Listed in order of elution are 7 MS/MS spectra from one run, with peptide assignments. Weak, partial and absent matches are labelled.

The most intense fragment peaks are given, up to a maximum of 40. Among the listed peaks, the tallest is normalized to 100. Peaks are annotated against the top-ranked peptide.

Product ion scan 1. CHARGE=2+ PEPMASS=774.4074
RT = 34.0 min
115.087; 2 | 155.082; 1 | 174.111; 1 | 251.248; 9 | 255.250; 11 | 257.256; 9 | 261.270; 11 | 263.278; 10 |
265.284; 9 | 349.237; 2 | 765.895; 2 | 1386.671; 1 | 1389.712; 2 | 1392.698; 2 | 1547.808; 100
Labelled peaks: precursor-NH3²⁺ at 765.895, precursor at 1547.808
Peptide matches:
1) [TMTpro]-AETQSAAAGPQGR | 0.60
2) none of these | 0.40

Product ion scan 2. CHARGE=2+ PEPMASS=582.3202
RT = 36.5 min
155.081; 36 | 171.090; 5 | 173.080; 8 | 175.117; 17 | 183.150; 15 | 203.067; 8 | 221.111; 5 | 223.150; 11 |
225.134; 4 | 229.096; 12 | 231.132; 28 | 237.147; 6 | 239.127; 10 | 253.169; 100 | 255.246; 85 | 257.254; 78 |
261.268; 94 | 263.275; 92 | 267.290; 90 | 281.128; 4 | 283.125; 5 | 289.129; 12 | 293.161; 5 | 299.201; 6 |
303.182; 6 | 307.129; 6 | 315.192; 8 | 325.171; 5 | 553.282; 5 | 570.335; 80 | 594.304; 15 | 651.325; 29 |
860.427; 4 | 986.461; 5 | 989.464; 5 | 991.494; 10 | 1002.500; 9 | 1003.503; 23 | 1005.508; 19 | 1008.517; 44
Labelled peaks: y1 at 175.117, y5 at 570.335, b3 at 594.304, b4 at 651.325
Peptide matches:
1) [TMTpro]-SSDGPIQR | 0.90

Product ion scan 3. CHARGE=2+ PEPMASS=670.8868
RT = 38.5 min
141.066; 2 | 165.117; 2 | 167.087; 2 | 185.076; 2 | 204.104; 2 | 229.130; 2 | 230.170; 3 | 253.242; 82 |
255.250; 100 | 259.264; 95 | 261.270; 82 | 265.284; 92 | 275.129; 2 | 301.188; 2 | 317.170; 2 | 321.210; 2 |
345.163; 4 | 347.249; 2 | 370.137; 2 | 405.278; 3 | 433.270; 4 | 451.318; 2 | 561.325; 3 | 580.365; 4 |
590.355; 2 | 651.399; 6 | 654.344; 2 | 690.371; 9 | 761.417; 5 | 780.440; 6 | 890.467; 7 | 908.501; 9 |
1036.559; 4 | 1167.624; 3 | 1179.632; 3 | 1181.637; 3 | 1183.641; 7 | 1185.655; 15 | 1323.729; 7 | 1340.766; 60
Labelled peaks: y1 at 451.318, y2 at 580.365, y3 at 651.399, y4 at 780.440, y5 at 908.501, b2 at 433.270, b3 at 561.325, b4 at 690.371, b5 at 761.417, b6 at 890.467, a2 at 405.278, precursor at 1340.766
Peptide matches:
1) [TMTpro]-AGQEAEK[TMTpro] | 0.90

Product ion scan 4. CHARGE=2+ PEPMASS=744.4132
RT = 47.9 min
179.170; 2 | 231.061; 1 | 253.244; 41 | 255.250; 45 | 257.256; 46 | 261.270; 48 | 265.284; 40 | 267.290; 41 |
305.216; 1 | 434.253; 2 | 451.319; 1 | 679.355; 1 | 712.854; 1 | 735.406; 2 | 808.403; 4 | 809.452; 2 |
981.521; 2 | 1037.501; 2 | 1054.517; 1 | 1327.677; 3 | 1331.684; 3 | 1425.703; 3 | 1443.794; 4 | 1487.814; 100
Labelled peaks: y1 at 451.319, y7 at 981.521, b4 at 679.355, b5 at 808.403, b8 at 1037.501, precursor-H2O²⁺ at 735.406, precursor at 1487.814, tag ion at 305.216
Peptide matches:
1) [TMTpro]-TTGDETGAK[TMTpro] | 0.90

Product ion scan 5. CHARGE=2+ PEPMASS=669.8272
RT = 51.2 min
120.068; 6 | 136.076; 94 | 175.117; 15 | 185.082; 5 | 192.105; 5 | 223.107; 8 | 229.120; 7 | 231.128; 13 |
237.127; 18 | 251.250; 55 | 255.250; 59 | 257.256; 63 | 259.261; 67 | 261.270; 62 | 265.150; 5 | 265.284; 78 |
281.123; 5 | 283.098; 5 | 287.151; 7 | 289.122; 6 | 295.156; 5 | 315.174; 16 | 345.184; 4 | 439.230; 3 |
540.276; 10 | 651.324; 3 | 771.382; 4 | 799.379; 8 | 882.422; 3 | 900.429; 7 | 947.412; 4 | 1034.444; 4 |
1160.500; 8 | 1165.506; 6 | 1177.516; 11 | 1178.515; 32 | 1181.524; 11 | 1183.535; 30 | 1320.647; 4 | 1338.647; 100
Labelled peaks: y1 at 175.117, y3 at 439.230, y4 at 540.276, y7 at 947.412, b4 at 799.379, b5 at 900.429, b5-H2O at 882.422, a4 at 771.382, precursor at 1338.647, immonium Y at 136.076
Peptide matches:
1) [TMTpro]-SYDETYTR | 0.98

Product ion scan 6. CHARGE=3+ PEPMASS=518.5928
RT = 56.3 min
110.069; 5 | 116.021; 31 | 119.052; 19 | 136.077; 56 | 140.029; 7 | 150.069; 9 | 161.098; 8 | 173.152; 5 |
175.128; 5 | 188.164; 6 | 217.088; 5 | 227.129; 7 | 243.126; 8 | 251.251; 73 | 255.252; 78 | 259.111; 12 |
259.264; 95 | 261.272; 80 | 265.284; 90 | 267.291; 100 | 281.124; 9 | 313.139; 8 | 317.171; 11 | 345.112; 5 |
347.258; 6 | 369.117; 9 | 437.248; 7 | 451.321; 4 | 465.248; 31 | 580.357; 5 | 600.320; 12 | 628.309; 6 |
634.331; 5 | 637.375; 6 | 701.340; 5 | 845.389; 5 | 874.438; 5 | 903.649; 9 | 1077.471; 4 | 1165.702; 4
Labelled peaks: y1 at 451.321, y2 at 580.357, y3 at 637.375, b1 at 465.248, b2 at 628.309, a1 at 437.248, a2 at 600.320, immonium Y at 136.077
Peptide matches:
1) [TMTpro]-C[Carbamidomethyl]YEC[Carbamidomethyl]GEK[TMTpro] | 0.90

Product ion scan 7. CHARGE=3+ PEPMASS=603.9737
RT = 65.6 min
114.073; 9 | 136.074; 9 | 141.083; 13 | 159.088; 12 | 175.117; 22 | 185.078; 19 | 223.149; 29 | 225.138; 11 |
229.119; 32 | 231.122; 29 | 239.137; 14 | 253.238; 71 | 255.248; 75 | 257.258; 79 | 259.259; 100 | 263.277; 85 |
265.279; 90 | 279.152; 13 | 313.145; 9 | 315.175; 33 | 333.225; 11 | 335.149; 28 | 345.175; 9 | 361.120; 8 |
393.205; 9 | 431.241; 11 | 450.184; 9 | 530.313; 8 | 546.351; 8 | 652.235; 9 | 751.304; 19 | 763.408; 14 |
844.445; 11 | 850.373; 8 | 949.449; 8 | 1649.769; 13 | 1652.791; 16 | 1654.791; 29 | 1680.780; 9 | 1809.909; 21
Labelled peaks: y1 at 175.117, y2 at 335.149, y5 at 652.235, y6 at 751.304, y7 at 850.373, y8 at 949.449, b5²⁺ at 431.241, b7²⁺ at 530.313, b5-NH3 at 844.445, precursor at 1809.909
Peptide matches:
1) [TMTpro]-GRVEDVVVSDDC[Carbamidomethyl]R | 0.90

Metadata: The sample is from Cricetulus griseus. The study examines how S-sulfocysteine, a cysteine derivative used in feeds, is taken up and metabolized by antibody-producing CHO-K1 GS cells during a fed-batch process. Cells fed cysteine or S-sulfocysteine were sampled over culture days for metabolomics and TMT-based proteomics. These runs are high-pH fractions of one TMT-multiplexed day-10 proteome sample. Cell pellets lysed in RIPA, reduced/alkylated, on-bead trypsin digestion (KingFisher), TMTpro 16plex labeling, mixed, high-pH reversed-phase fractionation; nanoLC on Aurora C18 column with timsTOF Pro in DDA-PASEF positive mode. The digestion used trypsin. Spectra from timsTOF Pro.